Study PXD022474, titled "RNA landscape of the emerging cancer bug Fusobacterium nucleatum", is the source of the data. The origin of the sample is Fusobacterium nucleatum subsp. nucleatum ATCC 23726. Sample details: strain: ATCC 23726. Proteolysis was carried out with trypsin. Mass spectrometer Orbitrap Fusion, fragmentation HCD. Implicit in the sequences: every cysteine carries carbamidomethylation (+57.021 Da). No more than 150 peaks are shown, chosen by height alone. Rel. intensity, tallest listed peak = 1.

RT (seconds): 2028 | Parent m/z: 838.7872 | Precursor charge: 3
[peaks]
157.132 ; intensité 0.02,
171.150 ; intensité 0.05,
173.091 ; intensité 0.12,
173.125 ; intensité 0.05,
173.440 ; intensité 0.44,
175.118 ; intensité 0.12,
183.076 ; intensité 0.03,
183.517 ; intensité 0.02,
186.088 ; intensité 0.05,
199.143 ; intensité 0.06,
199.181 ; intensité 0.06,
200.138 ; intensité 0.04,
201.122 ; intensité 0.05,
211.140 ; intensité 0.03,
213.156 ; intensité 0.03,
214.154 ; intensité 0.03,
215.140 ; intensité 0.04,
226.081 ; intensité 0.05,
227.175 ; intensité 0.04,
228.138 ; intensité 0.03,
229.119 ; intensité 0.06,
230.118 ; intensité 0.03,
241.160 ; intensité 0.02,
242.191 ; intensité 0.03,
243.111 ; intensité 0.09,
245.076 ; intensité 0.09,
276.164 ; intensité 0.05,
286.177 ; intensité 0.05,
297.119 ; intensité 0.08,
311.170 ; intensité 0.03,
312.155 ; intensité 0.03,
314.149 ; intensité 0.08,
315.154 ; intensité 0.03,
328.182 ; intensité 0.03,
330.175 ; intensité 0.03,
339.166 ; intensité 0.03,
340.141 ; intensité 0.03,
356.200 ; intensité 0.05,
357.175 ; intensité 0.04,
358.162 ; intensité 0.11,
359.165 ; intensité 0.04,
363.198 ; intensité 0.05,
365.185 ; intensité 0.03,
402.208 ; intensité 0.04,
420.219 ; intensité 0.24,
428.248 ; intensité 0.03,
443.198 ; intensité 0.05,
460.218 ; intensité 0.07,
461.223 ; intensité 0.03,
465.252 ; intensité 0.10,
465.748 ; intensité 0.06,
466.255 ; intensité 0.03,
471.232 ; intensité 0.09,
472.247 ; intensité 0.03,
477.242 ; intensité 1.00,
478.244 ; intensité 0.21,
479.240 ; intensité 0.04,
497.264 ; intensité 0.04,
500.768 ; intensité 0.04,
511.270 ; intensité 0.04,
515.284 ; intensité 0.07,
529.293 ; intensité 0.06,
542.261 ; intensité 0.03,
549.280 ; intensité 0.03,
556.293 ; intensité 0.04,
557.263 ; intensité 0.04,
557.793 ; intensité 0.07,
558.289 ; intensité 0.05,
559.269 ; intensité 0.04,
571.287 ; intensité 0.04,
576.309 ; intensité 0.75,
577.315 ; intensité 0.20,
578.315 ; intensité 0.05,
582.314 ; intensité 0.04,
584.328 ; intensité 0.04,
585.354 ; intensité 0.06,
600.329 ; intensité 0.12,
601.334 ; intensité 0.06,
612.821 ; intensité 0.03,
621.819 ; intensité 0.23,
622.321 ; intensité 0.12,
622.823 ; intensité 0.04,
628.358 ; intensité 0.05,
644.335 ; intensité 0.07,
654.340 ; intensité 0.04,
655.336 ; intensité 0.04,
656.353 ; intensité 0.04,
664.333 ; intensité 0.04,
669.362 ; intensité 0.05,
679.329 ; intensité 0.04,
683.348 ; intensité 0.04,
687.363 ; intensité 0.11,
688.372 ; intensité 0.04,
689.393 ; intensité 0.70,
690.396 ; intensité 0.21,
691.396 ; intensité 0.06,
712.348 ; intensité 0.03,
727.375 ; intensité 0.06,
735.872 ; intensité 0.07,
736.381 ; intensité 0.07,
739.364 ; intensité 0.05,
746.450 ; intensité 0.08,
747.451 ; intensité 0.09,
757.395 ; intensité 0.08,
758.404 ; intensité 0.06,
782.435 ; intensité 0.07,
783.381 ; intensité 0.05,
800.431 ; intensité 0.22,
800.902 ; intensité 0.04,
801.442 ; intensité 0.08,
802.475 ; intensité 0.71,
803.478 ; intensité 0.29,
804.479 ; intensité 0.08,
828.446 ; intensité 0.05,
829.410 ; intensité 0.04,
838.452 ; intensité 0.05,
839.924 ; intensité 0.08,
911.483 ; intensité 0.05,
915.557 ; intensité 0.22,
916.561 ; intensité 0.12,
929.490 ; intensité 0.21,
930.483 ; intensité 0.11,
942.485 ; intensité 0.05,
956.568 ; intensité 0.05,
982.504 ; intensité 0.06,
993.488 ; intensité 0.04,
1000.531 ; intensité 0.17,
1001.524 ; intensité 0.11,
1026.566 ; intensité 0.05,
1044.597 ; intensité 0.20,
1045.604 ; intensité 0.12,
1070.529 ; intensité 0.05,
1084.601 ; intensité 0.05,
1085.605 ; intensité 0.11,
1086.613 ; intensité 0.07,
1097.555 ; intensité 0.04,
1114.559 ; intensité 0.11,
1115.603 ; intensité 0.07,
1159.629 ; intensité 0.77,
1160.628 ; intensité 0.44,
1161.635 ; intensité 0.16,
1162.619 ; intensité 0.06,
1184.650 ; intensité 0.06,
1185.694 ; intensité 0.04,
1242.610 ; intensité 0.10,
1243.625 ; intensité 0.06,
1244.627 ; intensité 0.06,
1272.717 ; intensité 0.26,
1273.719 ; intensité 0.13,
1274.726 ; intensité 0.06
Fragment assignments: {"175.118": "y1", "276.164": "y2", "363.198": "y3", "420.219": "y4", "477.242": "y5", "576.309": "y6", "689.393": "y7", "802.475": "y8", "915.557": "y9", "1044.597": "y10", "1159.629": "y11", "1272.717": "y12", "173.091": "b2", "286.177": "b3", "529.293": "b5", "600.329": "b6", "687.363": "b7", "929.490": "b9", "465.252": "b9^2", "1000.531": "b10", "500.768": "b10^2", "1114.559": "b11", "557.793": "b11^2", "1242.610": "b12", "621.819": "b12^2", "735.872": "b14^2", "402.208": "y4-H2O", "460.218": "y5-NH3", "230.118": "y5-H2O^2", "1162.619": "y22-H2O^2", "582.314": "b6-H2O", "669.362": "b7-H2O", "782.435": "b8-H2O", "911.483": "b9-H2O", "982.504": "b10-H2O", "1097.555": "b11-NH3", "549.280": "b11-NH3^2", "612.821": "b12-H2O^2", "186.088": "int. AN", "199.181": "int. IL-CO", "201.122": "int. SL", "227.175": "int. IL", "229.119": "int. ID", "245.076": "int. DE", "357.175": "int. QID", "358.162": "int. IDE", "428.248": "int. ALKD", "359.165": "int. IDE+i", "461.223": "y5-NH3+i", "478.244": "y5+i", "577.315": "y6+i", "578.315": "y6+2i", "601.334": "b6+i", "622.321": "b12^2+i", "622.823": "b12^2+2i", "688.372": "b7+i", "690.396": "y7+i", "691.396": "y7+2i", "803.478": "y8+i", "804.479": "y8+2i", "916.561": "y9+i", "1045.604": "y10+i", "1160.628": "y11+i", "1161.635": "y11+2i", "1273.719": "y12+i", "1274.726": "y12+2i"}
Sequences that fit:
1) TALKDASLEANQIDEILLVGGSTR | very strong
Molecular formula: C107H184N30O39
Cleavages seen: 20 of 23
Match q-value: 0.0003
Observed mass: 2513.340 Da